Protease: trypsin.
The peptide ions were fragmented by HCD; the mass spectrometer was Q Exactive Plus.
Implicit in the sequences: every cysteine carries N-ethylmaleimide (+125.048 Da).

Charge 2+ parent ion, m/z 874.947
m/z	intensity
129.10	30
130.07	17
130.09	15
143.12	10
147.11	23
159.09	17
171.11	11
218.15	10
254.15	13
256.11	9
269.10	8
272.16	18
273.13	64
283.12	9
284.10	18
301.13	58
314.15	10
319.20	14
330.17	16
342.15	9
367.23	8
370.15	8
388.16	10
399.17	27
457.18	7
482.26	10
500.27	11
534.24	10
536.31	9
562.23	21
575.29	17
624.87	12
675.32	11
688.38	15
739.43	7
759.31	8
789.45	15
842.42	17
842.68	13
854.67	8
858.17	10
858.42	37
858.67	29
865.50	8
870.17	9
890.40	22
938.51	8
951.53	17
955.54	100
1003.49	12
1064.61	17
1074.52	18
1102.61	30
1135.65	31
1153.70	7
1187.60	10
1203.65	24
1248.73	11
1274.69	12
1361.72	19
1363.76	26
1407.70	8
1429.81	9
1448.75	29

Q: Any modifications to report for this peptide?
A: None.

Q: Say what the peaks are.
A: y_1 at 147.11, y_4 at 575.29, y_5 at 688.38, y_8 at 955.54, y_9 at 1102.61, y_10 at 1203.65, y_11 at 1274.69, y_12 at 1361.72, y_13 at 1448.75, b_2 at 301.13, b_3 at 388.16, y_1-H2O at 129.10, y_1-NH3 at 130.09, y_8-NH3 at 938.51, b_2-H2O at 283.12, b_2-NH3 at 284.10, b_3-H2O at 370.15, b_4-H2O at 457.18, a_2 at 273.13, internal-GI-CO at 143.12, internal-GI at 171.11, immonium W at 159.09

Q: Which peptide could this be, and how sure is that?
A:
1. NWSSATFPGILNWQK 0.90

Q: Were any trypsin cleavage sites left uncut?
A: No missed cleavages.

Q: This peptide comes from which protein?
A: leucine--tRNA ligase (LeuRS-m, Q9VZ82), residues 623 to 637.